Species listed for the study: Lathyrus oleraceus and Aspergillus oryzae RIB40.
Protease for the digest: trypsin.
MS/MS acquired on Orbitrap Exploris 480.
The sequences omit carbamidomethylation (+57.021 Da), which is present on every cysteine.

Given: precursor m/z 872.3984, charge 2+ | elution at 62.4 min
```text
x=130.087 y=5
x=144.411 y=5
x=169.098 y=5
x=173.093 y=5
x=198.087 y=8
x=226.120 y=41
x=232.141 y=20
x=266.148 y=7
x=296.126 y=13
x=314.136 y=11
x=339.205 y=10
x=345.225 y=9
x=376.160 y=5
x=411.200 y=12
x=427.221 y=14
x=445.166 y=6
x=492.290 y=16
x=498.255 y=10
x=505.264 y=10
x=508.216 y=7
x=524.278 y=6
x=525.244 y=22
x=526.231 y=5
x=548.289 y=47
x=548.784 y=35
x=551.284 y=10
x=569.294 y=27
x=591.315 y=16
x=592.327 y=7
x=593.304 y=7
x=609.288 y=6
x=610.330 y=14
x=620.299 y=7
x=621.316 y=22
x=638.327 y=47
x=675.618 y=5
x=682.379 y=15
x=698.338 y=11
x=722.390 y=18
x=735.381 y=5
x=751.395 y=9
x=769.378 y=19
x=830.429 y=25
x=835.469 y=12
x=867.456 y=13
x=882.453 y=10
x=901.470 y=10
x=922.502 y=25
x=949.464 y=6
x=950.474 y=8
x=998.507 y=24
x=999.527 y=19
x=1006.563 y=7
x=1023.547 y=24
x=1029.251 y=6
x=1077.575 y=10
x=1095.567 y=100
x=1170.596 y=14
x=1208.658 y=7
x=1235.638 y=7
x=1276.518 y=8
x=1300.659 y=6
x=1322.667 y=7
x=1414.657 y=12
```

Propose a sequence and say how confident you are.
GGSQDEM(ox)TSLTEFLGR
Estimated confidence: 0.99

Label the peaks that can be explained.
232.141 -> y2; 345.225 -> y3; 445.166 -> b5; 492.290 -> y4; 722.390 -> y6; 835.469 -> y7; 922.502 -> y8; 1023.547 -> y9; 1170.596 -> y10; 1414.657 -> y12
Probably co-isolated: AEPSELAAIPQGQNLPPAPIDGSVDK (3+, m/z 872.11): 505.264 -> y5; 698.338 -> b7; 769.378 -> b8; 830.429 -> y8; 882.453 -> b9; 901.470 -> y9; 1095.567 -> y11; 1208.658 -> y12